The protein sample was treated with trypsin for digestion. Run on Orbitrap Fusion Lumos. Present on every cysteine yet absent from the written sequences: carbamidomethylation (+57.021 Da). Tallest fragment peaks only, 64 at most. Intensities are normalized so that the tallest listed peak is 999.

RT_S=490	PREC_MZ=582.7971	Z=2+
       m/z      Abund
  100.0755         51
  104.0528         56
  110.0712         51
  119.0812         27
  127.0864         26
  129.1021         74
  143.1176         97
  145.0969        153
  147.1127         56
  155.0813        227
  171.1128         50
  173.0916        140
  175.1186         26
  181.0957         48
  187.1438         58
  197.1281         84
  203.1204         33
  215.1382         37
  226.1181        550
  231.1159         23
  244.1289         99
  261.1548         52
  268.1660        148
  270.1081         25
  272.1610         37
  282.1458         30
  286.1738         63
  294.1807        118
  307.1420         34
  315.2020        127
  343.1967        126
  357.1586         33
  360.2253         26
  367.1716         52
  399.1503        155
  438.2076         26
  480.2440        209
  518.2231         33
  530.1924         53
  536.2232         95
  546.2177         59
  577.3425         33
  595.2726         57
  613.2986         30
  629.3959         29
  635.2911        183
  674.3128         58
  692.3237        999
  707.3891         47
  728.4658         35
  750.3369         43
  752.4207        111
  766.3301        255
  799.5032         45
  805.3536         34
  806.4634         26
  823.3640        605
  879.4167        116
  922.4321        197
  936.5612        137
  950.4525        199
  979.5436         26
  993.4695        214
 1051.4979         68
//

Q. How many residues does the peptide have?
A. A total of 10 residues.

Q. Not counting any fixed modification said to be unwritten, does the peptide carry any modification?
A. None.

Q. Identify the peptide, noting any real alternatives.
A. ITALMVSCNR (99%)

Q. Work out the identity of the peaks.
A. y6 = 766.3301 | y8 = 950.4525 | y5 = 635.2911 | b3-18 = 268.1660 | y7 = 879.4167 | y4 = 536.2232 | b2-18 = 197.1281 | y9 = 1051.4979 | b3 = 286.1738 | a2 = 187.1438 | immonium M = 104.0528 | b2 = 215.1382 | y1 = 175.1186

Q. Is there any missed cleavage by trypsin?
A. No site was missed.